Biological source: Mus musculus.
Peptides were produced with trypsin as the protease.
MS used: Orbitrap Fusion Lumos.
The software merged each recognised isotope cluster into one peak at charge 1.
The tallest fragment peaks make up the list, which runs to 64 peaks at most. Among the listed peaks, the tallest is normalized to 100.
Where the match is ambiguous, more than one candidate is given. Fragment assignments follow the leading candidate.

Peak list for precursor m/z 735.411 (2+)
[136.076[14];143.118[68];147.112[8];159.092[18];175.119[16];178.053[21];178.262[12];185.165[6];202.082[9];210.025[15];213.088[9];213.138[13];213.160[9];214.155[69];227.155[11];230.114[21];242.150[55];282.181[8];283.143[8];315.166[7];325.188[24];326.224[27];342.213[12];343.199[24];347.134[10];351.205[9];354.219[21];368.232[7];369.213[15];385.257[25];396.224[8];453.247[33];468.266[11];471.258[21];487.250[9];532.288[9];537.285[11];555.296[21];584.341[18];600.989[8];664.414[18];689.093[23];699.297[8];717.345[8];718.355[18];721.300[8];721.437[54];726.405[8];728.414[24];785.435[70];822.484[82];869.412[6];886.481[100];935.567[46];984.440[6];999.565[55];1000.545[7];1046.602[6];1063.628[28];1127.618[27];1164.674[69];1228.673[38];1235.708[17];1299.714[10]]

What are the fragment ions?
y1 +R (175.119) | y3 +PI (385.257) | y4 +M(ox) (532.288) | y6 +PV (728.414) | y7 +G (785.435) | y8 +T (886.481) | y9 +L (999.565) | y10 +Q (1127.618) | y11 +T (1228.673) | y12 +A (1299.714) | b2 +(cam)-LA (242.150) | b3 +T (343.199) | b4 +Q (471.258) | b5 +L (584.341) | y3-17 (368.232) | y6-64 (664.414) | y7-64 (721.437) | y8-64 (822.484) | y9-64 (935.567) | y10-64 (1063.628) | y11-64 (1164.674) | y12-64 (1235.708) | b3-18 (325.188) | b4-18 (453.247) | a1 (143.118) | a2 (214.155) | precursor-18(2+) (726.405) | int TQ (230.114) | int LTGP (369.213)

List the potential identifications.
(cam)-LATQLTGPVM(ox)PIR [good]